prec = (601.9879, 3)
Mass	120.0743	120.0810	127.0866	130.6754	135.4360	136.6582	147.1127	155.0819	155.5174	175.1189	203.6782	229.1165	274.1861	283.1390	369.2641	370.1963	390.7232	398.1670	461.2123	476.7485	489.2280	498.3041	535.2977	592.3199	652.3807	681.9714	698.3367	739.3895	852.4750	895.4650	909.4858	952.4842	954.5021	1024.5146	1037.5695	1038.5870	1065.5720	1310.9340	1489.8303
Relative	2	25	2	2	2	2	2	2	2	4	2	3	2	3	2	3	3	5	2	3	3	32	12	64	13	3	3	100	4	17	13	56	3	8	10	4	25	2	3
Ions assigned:
175.1189 y1
274.1861 y2
535.2977 y4
592.3199 y5
739.3895 y6
370.1963 y6 2+
852.4750 y7
909.4858 y8
1024.5146 y9
369.2641 b3
498.3041 b4
652.3807 b6
390.7232 b7 2+
895.4650 b8
952.4842 b9
476.7485 b9 2+
1065.5720 b10
120.0810 b2-NH3 2+
1037.5695 a10
127.0866 internal PG-CO
155.0819 internal PG
283.1390 internal PGQ
398.1670 internal PGQD
Plausible peptides: {"VRLEPGQDGLFGFNVR": "confident"}
Monoisotopic mass: 1802.9428 Da
Backbone bonds with an ion: 11 of 15
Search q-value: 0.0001
Source protein: protein-tyrosine-phosphatase (LOC113498538, A0A7E5W1I4)
Species: Trichoplusia ni
Order taken from the database: V1-L3, P5-G6, F13-N14

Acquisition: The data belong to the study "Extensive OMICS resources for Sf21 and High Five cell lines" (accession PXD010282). The study covers Spodoptera frugiperda and Trichoplusia ni. Conditions of this sample: strain: High Five; material: cells; extract: tryptic peptides, high pH reversed-phase prefractionated; method: MaxQuant Andromeda peak list, HCD FTMS. Protein digestion was performed with trypsin. Fragments with a clear isotope pattern were recalculated as singly charged ions.